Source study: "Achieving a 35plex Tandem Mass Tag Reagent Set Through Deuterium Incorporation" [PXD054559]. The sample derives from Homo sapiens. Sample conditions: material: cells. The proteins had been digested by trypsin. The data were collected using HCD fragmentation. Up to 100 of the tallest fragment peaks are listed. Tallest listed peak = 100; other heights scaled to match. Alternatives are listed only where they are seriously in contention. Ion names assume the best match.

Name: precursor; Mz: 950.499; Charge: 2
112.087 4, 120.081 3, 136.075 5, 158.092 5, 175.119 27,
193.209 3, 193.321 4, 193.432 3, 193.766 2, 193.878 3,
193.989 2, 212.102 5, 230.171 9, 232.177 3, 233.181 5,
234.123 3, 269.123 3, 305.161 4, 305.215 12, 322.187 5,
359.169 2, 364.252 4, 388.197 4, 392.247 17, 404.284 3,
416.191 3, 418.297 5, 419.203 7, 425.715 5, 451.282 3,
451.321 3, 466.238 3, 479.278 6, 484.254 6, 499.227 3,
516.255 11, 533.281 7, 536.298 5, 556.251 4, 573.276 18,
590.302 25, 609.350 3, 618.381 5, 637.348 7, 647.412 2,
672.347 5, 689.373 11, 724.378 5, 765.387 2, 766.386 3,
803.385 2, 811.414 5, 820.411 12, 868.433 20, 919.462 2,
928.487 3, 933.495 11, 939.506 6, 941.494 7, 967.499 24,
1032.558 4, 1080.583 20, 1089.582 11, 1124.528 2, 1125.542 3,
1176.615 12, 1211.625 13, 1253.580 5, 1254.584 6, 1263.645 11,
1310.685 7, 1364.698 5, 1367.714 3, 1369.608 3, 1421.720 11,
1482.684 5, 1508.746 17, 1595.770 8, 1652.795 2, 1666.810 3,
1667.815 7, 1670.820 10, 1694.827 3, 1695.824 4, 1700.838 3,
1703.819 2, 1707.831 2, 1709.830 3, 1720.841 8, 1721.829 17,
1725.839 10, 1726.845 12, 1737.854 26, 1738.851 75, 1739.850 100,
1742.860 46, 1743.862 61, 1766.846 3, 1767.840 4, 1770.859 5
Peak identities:
175.119 → y1 +R
322.187 → y2 +F
533.281 → y4 +PN
590.302 → y5 +G
689.373 → y6 +V
820.411 → y7 +M
933.495 → y8 +L
1032.558 → y9 +V
1089.582 → y10 +G
1176.615 → y11 +S
1263.645 → y12 +S
1364.698 → y13 +T
1421.720 → y14 +G
1508.746 → y15 +S
392.247 → b1 +[TMTpro]-S
479.278 → b2 +S
536.298 → b3 +G
637.348 → b4 +T
724.378 → b5 +S
811.414 → b6 +S
868.433 → b7 +G
967.499 → b8 +V
1080.583 → b9 +L
1211.625 → b10 +M
1310.685 → b11 +V
1367.714 → b12 +G
158.092 → y1-17
305.161 → y2-17
419.203 → y3-17
516.255 → y4-17
573.276 → y5-17
672.347 → y6-17
803.385 → y7-17
364.252 → a1
451.282 → a2
609.350 → a4
939.506 → a8
941.494 → precursor-18^2
269.123 → int. GPN
359.169 → int. PNF
416.191 → int. GPNF
112.087 → imm(R-17)
120.081 → imm(F)
305.215 → cleaved tag
ID: [TMTpro]-SSGTSSGVLMVGPNFR
Confidence: secure
Calculated mass: 1898.9845 Da | Share of listed intensity explained: 43% | Protein match: Casein kinase I isoform gamma-2 (CSNK1G2, P78368) | Neutral mass: 1898.983 Da | Order taken from the database: P13-N14